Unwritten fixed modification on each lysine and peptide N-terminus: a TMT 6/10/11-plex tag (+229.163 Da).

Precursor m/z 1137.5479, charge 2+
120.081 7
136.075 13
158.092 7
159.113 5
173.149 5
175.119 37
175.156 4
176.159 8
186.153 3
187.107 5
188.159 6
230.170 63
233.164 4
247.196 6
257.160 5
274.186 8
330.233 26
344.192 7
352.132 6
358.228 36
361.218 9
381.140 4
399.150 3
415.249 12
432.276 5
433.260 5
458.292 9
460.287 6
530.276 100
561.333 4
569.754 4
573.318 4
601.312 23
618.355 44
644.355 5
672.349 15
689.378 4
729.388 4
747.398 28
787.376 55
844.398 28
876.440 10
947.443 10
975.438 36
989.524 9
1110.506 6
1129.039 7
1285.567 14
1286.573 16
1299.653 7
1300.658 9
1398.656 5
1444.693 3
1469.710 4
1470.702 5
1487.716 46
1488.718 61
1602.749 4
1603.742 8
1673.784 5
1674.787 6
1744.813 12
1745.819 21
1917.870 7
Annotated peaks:
| m/z | ion |
|---|---|
| 175.119 | y1 +R |
| 274.186 | y2 +V |
| 361.218 | y3 +S |
| 460.287 | y4 +V |
| 561.333 | y5 +T |
| 618.355 | y6 +G |
| 747.398 | y7 +E |
| 876.440 | y8 +E |
| 989.524 | y9 +I |
| 1299.653 | y11 +YF |
| 1487.716 | y13 +GM |
| 1602.749 | y14 +D |
| 1673.784 | y15 +A |
| 1744.813 | y16 +A |
| 358.228 | b1 +Q |
| 415.249 | b2 +G |
| 530.276 | b3 +D |
| 601.312 | b4 +A |
| 672.349 | b5 +A |
| 787.376 | b6 +D |
| 844.398 | b7 +G |
| 975.438 | b8 +M |
| 1285.567 | b10 +YF |
| 1398.656 | b11 +I |
| 158.092 | y1-17 |
| 257.160 | y2-17 |
| 344.192 | y3-17 |
| 729.388 | y7-18 |
| 1469.710 | y13-18 |
| 1470.702 | y13-17 |
| 330.233 | a1 |
| 573.318 | a4 |
| 644.355 | a5 |
| 947.443 | a8 |
| 1129.039 | precursor-17^2 |
| 159.113 | internal VS-28 |
| 187.107 | internal VS |
| 352.132 | internal GMY |
| 120.081 | Imm-F |
| 136.075 | Imm-Y |
| 230.170 | cleaved tag |
| 1286.573 | b10 isotope |
| 1300.658 | y11 isotope |
| 1488.718 | y13 isotope |
| 1603.742 | y14 isotope |
| 1674.787 | y15 isotope |
| 1745.819 | y16 isotope |
Plausible peptides:
- QGDAADGMYFIEEGTVSVR (high, 99%)
Modified residues: only the fixed ones
Calculated mass: 2273.0837 Da
Intensity explained: 91%
Backbone bonds with an ion: 17 of 18
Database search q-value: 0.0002
Species: Drosophila melanogaster
Measured neutral mass: 2273.081 Da
Order not shown by the fragments: Y9-F10

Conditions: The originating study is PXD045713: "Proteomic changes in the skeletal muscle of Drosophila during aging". Organism of origin: Drosophila melanogaster. Sample details: run type: fraction series; strain: w1118; material: thorax (skeletal muscle), male; mixed conditions: age 1 week and 8 weeks; fraction: 2. The proteins had been digested by trypsin. Instrument: Orbitrap Fusion, HCD.